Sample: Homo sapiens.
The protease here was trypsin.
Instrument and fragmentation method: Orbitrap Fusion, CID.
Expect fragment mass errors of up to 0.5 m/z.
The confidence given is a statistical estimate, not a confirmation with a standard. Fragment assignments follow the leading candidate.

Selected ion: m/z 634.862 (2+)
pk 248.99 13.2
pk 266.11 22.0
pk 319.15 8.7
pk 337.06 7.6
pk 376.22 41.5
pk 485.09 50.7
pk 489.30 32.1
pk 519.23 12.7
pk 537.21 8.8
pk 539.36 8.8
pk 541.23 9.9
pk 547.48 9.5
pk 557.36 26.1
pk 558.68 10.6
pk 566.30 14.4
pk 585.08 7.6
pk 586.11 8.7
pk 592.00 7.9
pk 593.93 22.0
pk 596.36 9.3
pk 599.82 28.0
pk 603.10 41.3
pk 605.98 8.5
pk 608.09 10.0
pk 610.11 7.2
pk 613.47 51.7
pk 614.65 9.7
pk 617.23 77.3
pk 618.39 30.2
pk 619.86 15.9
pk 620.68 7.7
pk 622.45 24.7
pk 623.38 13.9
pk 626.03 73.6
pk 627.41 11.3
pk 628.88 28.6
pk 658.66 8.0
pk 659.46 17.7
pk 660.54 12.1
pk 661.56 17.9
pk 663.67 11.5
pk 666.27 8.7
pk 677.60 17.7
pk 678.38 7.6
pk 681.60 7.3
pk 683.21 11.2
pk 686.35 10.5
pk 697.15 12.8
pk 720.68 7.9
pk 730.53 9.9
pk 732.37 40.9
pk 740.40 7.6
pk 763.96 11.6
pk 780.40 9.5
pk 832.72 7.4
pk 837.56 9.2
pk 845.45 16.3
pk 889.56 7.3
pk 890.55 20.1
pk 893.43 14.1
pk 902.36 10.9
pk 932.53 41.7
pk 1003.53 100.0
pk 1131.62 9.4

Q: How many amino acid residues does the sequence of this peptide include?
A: Number of residues: 9.

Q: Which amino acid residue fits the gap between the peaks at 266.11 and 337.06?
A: The difference is 70.95, which corresponds to alanine (A), residue mass 71.04.

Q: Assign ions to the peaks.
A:
376.22,y1
489.30,y2
618.39,y3
732.37,y4
845.45,y5
932.53,y6
1003.53,y7
1131.62,y8
566.30,y8^2
266.11,b2
337.06,b3
537.21,b5
780.40,b7
893.43,b8
248.99,b2-NH3
319.15,b3-H2O
519.23,b5-H2O
626.03,precursor-H2O^2

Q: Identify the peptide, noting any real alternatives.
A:
  HQASINELK[TMT6plex], confident

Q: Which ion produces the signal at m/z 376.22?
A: The signal at m/z 376.22 corresponds to y1, namely the last residue (K), charge 1+.